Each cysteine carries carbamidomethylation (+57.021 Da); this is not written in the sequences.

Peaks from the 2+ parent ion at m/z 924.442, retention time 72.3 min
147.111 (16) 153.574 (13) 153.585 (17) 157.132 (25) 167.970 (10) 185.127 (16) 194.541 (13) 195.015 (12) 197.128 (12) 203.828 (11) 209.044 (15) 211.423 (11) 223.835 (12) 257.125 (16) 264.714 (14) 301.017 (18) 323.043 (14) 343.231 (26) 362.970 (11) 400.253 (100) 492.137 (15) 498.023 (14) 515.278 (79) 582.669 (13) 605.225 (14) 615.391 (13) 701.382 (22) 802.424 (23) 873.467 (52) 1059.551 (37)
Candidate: AIDDM(ox)NLWATSVN(deam)GPVK (confidence 99%)
Modifications: oxidation on M5 and deamidation on N13; Calculated mass: 1846.8771 Da; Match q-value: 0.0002; Protein's organism: Nitrospira moscoviensis; Stretches of unproven order: A1-I2, D3-L7, S11-V12, P15-V16
Fragment annotation: 147.111 [y1] | 343.231 [y3] | 400.253 [y4] | 515.278 [y5] | 701.382 [y7] | 802.424 [y8] | 873.467 [y9] | 1059.551 [y10] | 185.127 [b2] | 157.132 [a2] | 197.128 [internal-PV] | 492.137 [internal-DDM(ox)N]

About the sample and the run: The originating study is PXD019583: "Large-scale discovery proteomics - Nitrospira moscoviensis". Sample origin: Nitrospira moscoviensis. Experimental condition: run type: fraction series; strain: M-1; genome: NZ_CP011801.1; material: cells; medium: NOB mineral salts medium with nitrite; setting: membrane bioreactor, steady state; extract: soluble protein fraction, high pH reversed-phase fractionated; fraction: high pH fraction 5. The protease here was trypsin. The spectra were recorded on Q Exactive.